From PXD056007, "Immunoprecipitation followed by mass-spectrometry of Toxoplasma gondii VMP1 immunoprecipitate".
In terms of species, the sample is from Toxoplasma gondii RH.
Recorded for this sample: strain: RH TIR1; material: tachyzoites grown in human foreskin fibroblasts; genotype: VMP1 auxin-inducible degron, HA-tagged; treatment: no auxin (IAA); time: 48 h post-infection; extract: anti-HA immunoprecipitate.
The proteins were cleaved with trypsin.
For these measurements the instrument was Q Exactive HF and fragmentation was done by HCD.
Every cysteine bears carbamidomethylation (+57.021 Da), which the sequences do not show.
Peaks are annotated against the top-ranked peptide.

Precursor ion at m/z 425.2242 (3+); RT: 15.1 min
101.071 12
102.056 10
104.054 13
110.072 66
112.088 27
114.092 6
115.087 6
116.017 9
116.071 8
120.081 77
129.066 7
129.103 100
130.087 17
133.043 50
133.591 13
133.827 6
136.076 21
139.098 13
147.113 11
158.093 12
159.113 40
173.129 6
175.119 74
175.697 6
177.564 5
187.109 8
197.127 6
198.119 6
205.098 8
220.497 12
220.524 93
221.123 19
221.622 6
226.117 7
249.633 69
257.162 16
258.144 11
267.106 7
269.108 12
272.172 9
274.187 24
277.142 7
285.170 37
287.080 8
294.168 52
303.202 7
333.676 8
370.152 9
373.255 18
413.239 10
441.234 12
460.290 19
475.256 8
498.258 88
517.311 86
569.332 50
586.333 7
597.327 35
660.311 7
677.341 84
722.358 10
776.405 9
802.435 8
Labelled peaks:
ion	m/z
y1 +R	175.119
y2 +V	274.187
y3 +V	373.255
y4 +S	460.290
y5 +G	517.311
y6 +C	677.341
y7 +V	776.405
b2 +RH	294.168
b3 +F	441.234
b3 2+	221.123
b4 +G	498.258
b4 2+	249.633
b5 +V	597.327
y1-NH3	158.093
y2-NH3	257.162
y6-NH3	660.311
b2-NH3	277.142
a3	413.239
a5	569.332
int SV-CO	159.113
int SV	187.109
int FG	205.098
imm. H	110.072
imm. R-NH3	112.088
imm. F	120.081
imm. C(cam)	133.043
Match: RHFGVCGSVVR [0.99]
Monoisotopic mass: 1272.6510 Da | Mass error: -0.1 ppm | Bonds covered: 9 of 10 | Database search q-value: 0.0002 | Order not shown by the fragments: R1-H2